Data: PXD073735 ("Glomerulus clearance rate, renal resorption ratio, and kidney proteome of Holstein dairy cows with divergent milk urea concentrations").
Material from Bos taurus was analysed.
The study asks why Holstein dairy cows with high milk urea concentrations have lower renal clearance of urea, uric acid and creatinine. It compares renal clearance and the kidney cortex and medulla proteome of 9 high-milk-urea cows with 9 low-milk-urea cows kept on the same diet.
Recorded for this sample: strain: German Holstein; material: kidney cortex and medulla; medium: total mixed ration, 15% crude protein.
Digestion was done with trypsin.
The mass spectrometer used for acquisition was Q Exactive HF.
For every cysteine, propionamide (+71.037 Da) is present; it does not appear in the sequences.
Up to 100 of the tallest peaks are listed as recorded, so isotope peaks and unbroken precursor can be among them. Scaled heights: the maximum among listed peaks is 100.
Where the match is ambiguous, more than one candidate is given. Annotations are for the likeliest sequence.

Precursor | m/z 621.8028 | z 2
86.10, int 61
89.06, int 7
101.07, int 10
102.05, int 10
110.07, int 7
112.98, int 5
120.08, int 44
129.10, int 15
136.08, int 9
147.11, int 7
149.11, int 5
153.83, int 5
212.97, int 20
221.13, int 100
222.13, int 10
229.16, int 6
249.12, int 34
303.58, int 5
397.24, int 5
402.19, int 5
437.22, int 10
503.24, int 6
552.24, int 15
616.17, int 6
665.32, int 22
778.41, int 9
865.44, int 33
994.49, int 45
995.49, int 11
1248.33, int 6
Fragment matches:
y3 +FS[Formyl]R 437.22
y4 +D 552.24
y5 +L 665.32
y6 +L 778.41
y7 +S 865.44
y8 +E 994.49
b2 +TF 249.12
a2 221.13
immonium L/I 86.10
immonium E 102.05
immonium F 120.08
a2 13C 222.13
y8 13C 995.49
Candidates, best first:
1. TFESLLDFS[Formyl]R (85%)
Modified residues: formylation on S9
Elemental formula: C56H83N13O19
Calculated monoisotopic mass: 1241.5928 Da
Explained intensity: 76%
Cleavages seen: 6 of 9
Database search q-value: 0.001
Order taken from the database: T1-F2, F8-R10